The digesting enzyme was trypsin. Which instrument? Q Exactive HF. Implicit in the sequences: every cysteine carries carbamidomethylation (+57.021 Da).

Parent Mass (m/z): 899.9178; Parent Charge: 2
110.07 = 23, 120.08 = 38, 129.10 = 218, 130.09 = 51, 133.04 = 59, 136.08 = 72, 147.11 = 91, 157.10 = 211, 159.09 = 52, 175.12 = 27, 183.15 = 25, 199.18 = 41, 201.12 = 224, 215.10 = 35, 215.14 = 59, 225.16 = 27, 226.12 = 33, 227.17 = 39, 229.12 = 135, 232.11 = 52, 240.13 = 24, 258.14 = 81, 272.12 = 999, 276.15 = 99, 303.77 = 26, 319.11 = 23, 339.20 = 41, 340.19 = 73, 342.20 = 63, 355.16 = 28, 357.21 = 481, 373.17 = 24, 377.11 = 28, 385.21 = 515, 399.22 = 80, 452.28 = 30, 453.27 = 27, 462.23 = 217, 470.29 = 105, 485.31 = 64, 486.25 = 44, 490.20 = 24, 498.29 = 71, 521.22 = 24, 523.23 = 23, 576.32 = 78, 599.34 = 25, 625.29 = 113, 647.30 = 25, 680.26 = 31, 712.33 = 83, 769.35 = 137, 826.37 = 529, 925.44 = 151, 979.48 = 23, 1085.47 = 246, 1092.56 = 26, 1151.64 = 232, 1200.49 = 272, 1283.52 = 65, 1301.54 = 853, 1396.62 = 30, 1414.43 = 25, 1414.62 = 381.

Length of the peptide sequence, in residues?
Peptide length = 16 residues.

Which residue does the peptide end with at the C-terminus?
K, that is, lysine.

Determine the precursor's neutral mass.
Mass (neutral) 1797.821 Da, computed as (m/z − 1.00728) × 2.

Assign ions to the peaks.
147.11 y1 +K, 276.15 y2 +E, 462.23 y3 +W, 625.29 y4 +Y, 712.33 y5 +S, 769.35 y6 +G, 826.37 y7 +G, 925.44 y8 +V, 1085.47 y9 +C, 1200.49 y10 +D, 1301.54 y11 +T, 1414.62 y12 +I, 157.10 b2 +GV, 272.12 b3 +D, 385.21 b4 +I, 498.29 b5 +I, 599.34 b6 +T, 130.09 y1-NH3, 258.14 y2-H2O, 1283.52 y11-H2O, 1396.62 y12-H2O, 129.10 a2, 357.21 a4, 470.29 a5, 199.18 int. II-CO, 201.12 int. DI-CO, 215.10 int. VD, 215.14 int. IT, 227.17 int. II, 229.12 int. DI, 342.20 int. DII, 377.11 int. TDC, 490.20 int. ITDC, 133.04 C(cam) immonium, 136.08 Y immonium, 159.09 W immonium

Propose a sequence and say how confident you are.
- GVDIITDCVGGSYWEK, almost certain

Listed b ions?
b2, b3, b4, b5 and b6.

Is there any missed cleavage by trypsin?
None.

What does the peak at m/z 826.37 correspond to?
The peak at m/z 826.37 belongs to y7, i.e. the last 7 residues (GGSYWEK), charge 1+.